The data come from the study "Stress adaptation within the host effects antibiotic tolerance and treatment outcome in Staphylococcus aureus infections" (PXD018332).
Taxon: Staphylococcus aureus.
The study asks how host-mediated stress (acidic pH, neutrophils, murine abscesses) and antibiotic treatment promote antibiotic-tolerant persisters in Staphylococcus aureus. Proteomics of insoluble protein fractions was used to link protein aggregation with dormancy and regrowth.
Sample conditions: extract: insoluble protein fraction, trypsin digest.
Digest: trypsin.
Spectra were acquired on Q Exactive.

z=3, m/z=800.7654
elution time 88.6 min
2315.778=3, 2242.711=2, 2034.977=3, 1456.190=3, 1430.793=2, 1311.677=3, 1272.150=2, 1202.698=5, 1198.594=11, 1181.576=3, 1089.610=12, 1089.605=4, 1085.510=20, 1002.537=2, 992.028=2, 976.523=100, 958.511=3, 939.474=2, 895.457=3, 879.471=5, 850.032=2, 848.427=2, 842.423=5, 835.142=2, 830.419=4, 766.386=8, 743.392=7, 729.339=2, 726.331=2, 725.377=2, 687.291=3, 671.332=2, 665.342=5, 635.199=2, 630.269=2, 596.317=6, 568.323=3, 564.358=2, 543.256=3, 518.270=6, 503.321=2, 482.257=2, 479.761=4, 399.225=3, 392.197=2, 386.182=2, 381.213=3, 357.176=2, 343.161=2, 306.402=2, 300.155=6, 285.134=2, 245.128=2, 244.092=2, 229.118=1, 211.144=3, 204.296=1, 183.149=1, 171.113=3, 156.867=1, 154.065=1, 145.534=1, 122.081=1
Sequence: IGEVTNEVQDLLIPLTFHFSK
Match confidence: high
Could also be: none
Modified residues: none
Formula: C111H174N26O33
Calculated mass: 2399.2737 Da
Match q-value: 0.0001
From protein: DNA mismatch repair protein MutL (mutL, P65491)
Residues: 521-541
Neutral mass: 2399.274 Da
Marked peaks: 381.21 is y3 +FSK, 518.27 is y4 +H, 665.34 is y5 +F, 766.39 is y6 +T, 879.47 is y7 +L, 976.52 is y8 +P, 1089.61 is y9 +I, 1202.70 is y10 +L, 1430.79 is y12 +DL, 171.11 is b2 +IG, 300.16 is b3 +E, 399.23 is b4 +V, 842.42 is b8, 1085.51 is b10 +QD, 1198.59 is b11 +L, 1311.68 is b12 +L, 958.51 is y8-H2O, 479.76 is y8-H2O++, 482.26 is b5-H2O, 726.33 is b7-NH3, 1181.58 is b11-NH3, 183.15 is internal IP-CO, 211.14 is internal IP, 229.12 is internal EV, 244.09 is internal NE, 285.13 is internal FH, 343.16 is internal NEV, 357.18 is internal EVQ, 386.18 is internal TFH, 596.32 is internal PLTFH